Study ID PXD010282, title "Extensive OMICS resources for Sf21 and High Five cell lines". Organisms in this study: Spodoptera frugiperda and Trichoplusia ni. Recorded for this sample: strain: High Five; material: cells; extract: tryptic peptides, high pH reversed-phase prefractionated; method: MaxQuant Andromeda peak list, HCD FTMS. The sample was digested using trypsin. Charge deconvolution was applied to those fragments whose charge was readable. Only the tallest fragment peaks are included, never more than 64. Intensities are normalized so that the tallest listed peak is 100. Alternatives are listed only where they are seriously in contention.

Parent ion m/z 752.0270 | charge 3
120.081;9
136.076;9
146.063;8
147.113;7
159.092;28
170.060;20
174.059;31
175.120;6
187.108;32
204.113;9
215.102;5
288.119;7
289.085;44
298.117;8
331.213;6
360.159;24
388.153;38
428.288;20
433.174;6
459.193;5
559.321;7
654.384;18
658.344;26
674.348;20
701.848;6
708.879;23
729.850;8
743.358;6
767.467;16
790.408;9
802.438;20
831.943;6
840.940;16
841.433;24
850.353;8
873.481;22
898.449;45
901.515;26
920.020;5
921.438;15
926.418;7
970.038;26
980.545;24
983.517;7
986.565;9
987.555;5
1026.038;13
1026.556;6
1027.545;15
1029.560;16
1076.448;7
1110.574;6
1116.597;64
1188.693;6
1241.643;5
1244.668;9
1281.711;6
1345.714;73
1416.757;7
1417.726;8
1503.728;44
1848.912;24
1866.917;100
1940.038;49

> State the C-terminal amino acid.
Arginine (R)

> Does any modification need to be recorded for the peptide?
Yes, it has acetylation on the N-terminus.

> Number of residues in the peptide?
Length: 20 residues.

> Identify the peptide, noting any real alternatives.
[Acetyl]-MDVADTYATQSQVKDEVGVR
P(correct): 0.99
Next best: n/a

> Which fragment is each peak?
mz,ion
175.120,y1
331.213,y3
559.321,y5
674.348,y6
802.438,y7
901.515,y8
1029.560,y9
1116.597,y10
1244.668,y11
1345.714,y12
1416.757,y13
708.879,y13 2+
790.408,y14 2+
840.940,y15 2+
898.449,y16 2+
1866.917,y17
983.517,y18 2+
174.059,b1
289.085,b2
388.153,b3
459.193,b4
1848.912,y17-H2O
146.063,a1
360.159,a3
187.108,internal DV-CO
215.102,internal DV
288.119,internal ADT
136.076,Imm-Y

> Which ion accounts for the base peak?
The peak at m/z 1866.917 is the ion y17, which here means the last 17 residues (ADTYATQSQVKDEVGVR), charge 1+.

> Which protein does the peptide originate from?
DNA replication licensing factor MCM6 (LOC118270792, A0A2H1VSP1, Spodoptera frugiperda), residues 1 to 20; number of other genes with the same peptide: 1.